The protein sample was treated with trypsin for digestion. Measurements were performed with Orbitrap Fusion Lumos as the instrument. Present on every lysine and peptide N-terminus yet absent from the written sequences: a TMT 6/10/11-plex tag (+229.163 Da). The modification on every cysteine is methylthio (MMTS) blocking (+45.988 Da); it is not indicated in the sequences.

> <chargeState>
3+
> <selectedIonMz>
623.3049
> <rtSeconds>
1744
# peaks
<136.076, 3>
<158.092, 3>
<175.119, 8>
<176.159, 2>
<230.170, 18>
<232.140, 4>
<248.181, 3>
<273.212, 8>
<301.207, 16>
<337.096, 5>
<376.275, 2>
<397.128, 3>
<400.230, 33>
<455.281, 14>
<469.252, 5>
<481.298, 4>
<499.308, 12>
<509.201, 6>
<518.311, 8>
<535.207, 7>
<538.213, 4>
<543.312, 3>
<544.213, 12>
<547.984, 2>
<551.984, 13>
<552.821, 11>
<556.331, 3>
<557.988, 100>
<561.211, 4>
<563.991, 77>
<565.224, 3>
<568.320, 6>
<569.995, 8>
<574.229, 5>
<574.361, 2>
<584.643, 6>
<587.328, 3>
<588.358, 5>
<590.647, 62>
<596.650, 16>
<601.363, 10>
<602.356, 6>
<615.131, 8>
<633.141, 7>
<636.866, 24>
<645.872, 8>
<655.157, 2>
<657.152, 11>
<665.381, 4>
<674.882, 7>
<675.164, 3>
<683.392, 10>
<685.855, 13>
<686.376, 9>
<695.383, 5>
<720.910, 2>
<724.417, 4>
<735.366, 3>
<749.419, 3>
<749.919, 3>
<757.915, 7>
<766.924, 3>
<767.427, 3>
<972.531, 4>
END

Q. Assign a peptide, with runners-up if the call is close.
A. APTPSPVRS[+79.9663]VS[+79.9663]PAGR
Assignment confidence: near certain, 98%
Competing matches: none in contention

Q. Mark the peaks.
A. 158.092 (y1-NH3), 175.119 (y1), 230.170 (whole tag), 232.140 (y2), 273.212 (a1), 301.207 (b1), 400.230 (y4), 469.252 (y5-H3PO4), 481.298 (b3-H2O), 499.308 (b3), 518.311 (b8++), 552.821 (b9-H3PO4++), 568.320 (y6-H3PO4), 590.647 (prec-H3PO4+++), 602.356 (b10-H3PO4++), 665.381 (b5-H2O), 683.392 (b5), 685.855 (b11-H3PO4++), 735.366 (y14-H3PO4++)

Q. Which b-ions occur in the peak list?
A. b1, b3, b5 and b8.

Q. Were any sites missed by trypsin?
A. Yes, 1: after R8.

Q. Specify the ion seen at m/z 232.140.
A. m/z 232.140, ion y2, the last 2 residues (GR), charge 1+.

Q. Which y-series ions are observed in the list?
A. y1, y2 and y4.